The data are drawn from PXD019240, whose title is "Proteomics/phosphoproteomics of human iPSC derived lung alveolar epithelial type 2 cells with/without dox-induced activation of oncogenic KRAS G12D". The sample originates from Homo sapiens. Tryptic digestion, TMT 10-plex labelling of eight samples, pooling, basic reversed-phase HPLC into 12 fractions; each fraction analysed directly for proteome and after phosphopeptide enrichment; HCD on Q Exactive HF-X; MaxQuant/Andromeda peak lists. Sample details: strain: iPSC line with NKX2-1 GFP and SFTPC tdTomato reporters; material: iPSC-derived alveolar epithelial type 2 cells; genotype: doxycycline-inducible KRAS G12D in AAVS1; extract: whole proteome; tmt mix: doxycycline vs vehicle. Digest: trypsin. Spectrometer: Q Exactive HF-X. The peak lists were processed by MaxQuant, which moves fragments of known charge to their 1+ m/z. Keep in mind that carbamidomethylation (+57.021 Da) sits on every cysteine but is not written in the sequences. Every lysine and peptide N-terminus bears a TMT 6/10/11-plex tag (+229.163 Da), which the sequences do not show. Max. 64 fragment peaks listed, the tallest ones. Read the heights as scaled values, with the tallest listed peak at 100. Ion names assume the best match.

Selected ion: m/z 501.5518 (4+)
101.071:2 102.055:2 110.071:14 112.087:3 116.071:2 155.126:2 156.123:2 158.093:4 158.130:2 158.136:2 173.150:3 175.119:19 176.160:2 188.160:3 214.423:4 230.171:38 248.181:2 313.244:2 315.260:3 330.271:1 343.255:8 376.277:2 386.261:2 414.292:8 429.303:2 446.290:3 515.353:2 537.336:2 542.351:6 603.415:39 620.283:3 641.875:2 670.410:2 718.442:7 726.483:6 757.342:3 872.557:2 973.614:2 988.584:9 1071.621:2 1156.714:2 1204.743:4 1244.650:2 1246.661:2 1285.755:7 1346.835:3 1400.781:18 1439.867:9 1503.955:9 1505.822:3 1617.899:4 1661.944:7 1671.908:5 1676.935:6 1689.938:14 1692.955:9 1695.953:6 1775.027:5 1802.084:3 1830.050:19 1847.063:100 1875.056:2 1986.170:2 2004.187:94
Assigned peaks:
175.12 y(1) +R
603.42 y(3) +AK
718.44 y(4) +D
1204.74 y(6) +KE
343.26 b(1) +L
414.29 b(2) +A
542.35 b(3) +Q
670.41 b(4) +Q
1156.71 b(6) +EK
1285.76 b(7) +E
1400.78 b(8) +D
158.09 y(1)-NH3
515.35 y(2)-NH3
315.26 a(1)
101.07 imm(Q)
102.06 imm(E)
112.09 imm(R-NH3)
230.17 whole tag
Rank 1: LAQQEKEDAKR, 99%
Modified residues: only the fixed ones
Calculated mass: 2002.1780 Da
Mass error: +0.1 ppm
Explained intensity: 31%
Cleavages seen: 9 of 10
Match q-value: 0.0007
Source protein: DNA excision repair protein ERCC-5 (ERCC5, P28715)
Organism: Homo sapiens
Observed mass: 2002.178 Da